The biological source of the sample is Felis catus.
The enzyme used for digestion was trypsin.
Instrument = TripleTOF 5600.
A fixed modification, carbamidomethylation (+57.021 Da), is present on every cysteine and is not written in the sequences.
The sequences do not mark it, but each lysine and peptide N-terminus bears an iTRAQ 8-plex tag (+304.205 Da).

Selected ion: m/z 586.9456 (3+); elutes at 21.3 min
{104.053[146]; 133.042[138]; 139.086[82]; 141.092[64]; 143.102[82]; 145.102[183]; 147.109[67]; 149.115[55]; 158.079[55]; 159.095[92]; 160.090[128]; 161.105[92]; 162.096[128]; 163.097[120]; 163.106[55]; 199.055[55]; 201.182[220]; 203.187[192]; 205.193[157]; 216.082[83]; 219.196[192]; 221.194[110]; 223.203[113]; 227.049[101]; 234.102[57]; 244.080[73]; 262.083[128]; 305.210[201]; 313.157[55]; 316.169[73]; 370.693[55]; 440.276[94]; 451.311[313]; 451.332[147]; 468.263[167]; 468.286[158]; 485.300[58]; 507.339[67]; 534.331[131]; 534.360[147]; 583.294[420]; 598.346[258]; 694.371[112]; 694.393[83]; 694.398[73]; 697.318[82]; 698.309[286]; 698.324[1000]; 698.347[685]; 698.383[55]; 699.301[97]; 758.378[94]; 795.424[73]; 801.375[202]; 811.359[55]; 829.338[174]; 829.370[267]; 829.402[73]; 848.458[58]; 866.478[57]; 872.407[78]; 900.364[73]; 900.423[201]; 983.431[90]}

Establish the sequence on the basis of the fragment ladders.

For precursor m/z 586.9456 and charge 3+: neutral mass 1757.815 Da.

y ions, from the C-terminus, starting at water plus a proton (19.018):
y1 451.311: +432.293 = K(+304.21)
y2 598.346: +147.035 = M(+15.99)
y3 758.378: +160.032 = C(+57.02)
MH+ minus the last y ion: 1000.44 = residues not identified by this step

In the b series, reading runs from the N-terminus and begins at a proton (1.007):
b1 468.263: +467.256 = Y with the terminal +304.21
b2 583.294: +115.031 = D
b3 698.324: +115.030 = D
b4 829.370: +131.046 = M
b5 900.423: +71.053 = A

b 900.423 plus y 758.378 differs from the neutral mass plus two protons by 101.03 = T

So the match is YDDMATCM[Oxidation]K, and its mass works out to 1757.825 Da.

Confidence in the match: 99%
Labelled peaks:
ion	m/z
imm. M	104.053
imm. C(cam)	133.042
tag ion	305.210
a1	440.276
y1	451.311
b1	468.263
b2	583.294
y2	598.346
b3	698.324
y3	758.378
y4-CH4SO	795.424
b4-H2O	811.359
b4	829.370
a5	872.407
b5	900.423
b6-H2O	983.431